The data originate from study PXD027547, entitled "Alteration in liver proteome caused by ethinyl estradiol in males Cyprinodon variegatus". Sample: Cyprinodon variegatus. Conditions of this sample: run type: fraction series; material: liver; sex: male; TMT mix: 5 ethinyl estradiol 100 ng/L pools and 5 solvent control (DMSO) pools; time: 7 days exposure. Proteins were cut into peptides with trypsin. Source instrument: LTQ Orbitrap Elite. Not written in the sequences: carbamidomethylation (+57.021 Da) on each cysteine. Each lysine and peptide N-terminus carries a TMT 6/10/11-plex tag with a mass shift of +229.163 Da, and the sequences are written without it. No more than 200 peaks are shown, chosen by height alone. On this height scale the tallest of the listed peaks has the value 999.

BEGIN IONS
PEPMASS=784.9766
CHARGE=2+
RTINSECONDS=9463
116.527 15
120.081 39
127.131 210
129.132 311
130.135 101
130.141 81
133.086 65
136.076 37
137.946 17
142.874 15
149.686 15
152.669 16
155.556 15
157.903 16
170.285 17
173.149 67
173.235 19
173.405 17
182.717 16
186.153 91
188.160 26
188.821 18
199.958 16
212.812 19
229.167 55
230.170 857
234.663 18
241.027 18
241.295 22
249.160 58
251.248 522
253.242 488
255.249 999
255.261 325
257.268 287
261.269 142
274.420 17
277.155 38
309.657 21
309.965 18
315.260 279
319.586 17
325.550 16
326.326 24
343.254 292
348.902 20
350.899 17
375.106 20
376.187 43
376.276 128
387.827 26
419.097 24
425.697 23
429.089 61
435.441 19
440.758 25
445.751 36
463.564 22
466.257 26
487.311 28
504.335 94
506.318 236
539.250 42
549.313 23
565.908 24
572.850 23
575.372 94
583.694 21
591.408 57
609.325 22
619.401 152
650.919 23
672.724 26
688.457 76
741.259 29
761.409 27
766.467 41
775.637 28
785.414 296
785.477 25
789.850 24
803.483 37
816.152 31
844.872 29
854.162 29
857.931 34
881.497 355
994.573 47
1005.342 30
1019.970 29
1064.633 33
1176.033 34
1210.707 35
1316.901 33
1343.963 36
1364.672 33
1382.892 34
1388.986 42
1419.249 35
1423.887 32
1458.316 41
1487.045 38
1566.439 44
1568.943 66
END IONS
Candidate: IYLFDIAQK
Confidence: 99%
Also possible: none found
Mods: only the fixed ones
Theoretical neutral mass: 1567.9380 Da
Matched intensity: 42%
Bond coverage: 8 of 8
Residues whose order the peaks leave open: none
Peak assignments:
230.17 → whole tag
881.50 → b5
129.13 → reporter ion
343.25 → b1
315.26 → a1
506.32 → b2
127.13 → reporter ion
619.40 → b3
376.28 → y1
130.14 → reporter ion
504.34 → y2
575.37 → y3
130.14 → reporter ion
688.46 → y4
1568.94 → p
591.41 → a3
994.57 → b6
376.19 → int LFD
539.25 → int YLFD
766.47 → b4
120.08 → imm(F)
136.08 → imm(Y)
803.48 → y5
487.31 → y2-NH3